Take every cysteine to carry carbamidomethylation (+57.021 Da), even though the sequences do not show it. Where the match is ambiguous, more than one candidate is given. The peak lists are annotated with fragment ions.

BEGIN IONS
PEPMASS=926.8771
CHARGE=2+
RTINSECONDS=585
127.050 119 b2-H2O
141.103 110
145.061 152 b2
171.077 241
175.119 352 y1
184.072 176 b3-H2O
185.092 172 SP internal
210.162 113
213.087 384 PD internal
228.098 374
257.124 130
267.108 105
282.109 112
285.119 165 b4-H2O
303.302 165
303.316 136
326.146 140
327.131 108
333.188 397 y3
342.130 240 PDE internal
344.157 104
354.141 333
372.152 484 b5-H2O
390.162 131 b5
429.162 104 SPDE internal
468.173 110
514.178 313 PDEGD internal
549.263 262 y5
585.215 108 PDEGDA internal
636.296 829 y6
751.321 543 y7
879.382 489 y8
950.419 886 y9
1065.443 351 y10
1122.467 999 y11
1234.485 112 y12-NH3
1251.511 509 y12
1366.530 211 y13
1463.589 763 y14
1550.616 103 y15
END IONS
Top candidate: GSGTSPDEGDAQDSSESAR
P(correct): 0.99
Other possibilities: none close
Calculated monoisotopic mass: 1851.7355 Da | Precursor mass error: +2.3 ppm | Share of listed intensity explained: 80% | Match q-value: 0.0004 | Taxon: Mus musculus | Neutral mass: 1851.740 Da | Residues the ladder does not order: G1-S2, G3-T4, S15-E16, S17-A18

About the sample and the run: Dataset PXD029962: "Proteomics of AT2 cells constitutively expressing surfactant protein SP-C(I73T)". The sample originates from Mus musculus. Sample details: strain: C57BL/6J; material: isolated lung alveolar type 2 cells; genotype: Sftpc I73T knock-in with Emc3 deletion in AT2 cells (I73T/CreERT;Emc3 flox/flox). The digesting enzyme was trypsin. Data were collected with HCD fragmentation on Q Exactive HF.